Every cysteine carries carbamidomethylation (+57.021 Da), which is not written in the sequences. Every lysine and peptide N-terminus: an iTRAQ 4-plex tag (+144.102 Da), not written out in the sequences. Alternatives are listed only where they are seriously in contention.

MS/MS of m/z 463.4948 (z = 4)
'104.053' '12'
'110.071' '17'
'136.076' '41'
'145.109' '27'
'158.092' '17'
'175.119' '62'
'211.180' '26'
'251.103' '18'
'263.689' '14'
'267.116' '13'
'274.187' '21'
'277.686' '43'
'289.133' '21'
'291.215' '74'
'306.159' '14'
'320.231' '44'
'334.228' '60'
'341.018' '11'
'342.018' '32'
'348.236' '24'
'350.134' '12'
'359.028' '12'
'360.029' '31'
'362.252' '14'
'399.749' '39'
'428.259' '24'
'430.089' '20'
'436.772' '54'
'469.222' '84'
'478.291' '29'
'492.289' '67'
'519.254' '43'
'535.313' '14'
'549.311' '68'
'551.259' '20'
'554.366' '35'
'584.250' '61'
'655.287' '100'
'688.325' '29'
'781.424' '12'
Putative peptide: KHIMGQNVADYMR
Conf.: 99%
Mods: only the fixed ones | Chemical formula: C74[13C]6H131N23[15N]2O21S2 | Theoretical neutral mass: 1849.9535 Da | Error: -1.8 ppm | Explained intensity: 59%
Peak assignments:
175.12	y1
306.16	y2
469.22	y3
584.25	y4
655.29	y5
554.37	b2
277.69	b2 2+
334.23	b3 2+
399.75	b4 2+
428.26	b5 2+
492.29	b6 2+
549.31	b7 2+
158.09	y1-NH3
289.13	y2-NH3
350.13	int(ADY)
104.05	M immonium
110.07	H immonium
136.08	Y immonium
145.11	intact tag

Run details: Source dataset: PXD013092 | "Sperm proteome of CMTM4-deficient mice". The sample comes from Mus musculus. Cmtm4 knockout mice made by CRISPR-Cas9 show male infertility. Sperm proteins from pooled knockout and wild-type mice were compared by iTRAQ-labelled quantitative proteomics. Conditions of this sample: material: sperm; itraq mix: Cmtm4 knockout and wild type. enzyme=trypsin. Instrument of acquisition: Q Exactive.